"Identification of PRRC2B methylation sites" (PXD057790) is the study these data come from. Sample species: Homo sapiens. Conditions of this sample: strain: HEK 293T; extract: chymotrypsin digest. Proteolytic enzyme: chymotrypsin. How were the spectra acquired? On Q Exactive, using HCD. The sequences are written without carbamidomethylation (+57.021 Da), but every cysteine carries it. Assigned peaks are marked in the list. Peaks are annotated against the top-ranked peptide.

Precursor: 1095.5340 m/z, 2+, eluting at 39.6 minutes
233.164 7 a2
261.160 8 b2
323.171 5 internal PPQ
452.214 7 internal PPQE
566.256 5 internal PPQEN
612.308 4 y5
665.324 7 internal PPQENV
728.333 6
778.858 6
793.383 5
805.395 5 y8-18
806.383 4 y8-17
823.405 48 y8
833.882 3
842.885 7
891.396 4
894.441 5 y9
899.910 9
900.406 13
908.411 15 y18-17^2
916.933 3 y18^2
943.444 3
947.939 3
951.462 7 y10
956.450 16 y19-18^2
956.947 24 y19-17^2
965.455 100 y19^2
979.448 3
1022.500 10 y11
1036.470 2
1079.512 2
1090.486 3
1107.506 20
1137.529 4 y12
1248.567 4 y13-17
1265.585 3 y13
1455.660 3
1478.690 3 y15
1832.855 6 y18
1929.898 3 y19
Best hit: LFPPQENVQDAGAPGGHTQNL (confidence 99%)
Modifications: none
Chemical formula: C95H144N28O32
Theoretical neutral mass: 2189.0501 Da
Precursor error: +1.5 ppm
Intensity explained: 76%
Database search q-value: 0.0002
Protein match: Protein PRRC2B (PRRC2B, Q5JSZ5)
Protein positions: 830-850
Precursor neutral mass: 2189.053 Da